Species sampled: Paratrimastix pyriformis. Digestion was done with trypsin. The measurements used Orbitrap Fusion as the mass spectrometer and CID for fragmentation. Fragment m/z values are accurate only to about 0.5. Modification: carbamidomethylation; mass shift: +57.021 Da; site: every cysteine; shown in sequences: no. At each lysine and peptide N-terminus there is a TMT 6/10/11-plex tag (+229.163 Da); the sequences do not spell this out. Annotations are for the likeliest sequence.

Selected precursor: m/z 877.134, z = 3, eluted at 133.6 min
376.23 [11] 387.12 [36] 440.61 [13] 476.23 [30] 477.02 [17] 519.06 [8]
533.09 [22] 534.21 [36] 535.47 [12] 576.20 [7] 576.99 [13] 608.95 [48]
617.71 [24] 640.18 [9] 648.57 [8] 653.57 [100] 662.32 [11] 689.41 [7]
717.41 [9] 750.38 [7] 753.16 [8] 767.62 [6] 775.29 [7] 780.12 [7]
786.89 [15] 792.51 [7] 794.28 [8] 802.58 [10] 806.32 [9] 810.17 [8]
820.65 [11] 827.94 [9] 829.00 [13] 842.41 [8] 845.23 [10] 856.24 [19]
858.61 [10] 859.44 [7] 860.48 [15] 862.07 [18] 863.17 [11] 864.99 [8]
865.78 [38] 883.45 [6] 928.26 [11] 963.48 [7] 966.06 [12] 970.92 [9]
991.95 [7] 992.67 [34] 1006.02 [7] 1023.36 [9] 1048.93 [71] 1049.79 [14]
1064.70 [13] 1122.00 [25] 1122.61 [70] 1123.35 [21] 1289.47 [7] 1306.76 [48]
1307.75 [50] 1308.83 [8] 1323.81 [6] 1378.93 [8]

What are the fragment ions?
y3 387.12; y4 534.21; y6 775.29; y11 1306.76; y12(2+) 689.41; b5(2+) 376.23; b6(2+) 440.61; b7(2+) 476.23; b8 1064.70; b8(2+) 533.09; b11 1323.81; b11(2+) 662.32; b16(2+) 928.26; b17(2+) 991.95; b18(2+) 1048.93; b19(2+) 1122.00; b11-18(2+) or y11(2+) 653.57

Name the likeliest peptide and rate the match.
HVADVEALSTAPGTYLQLFPDR (confidence 99%)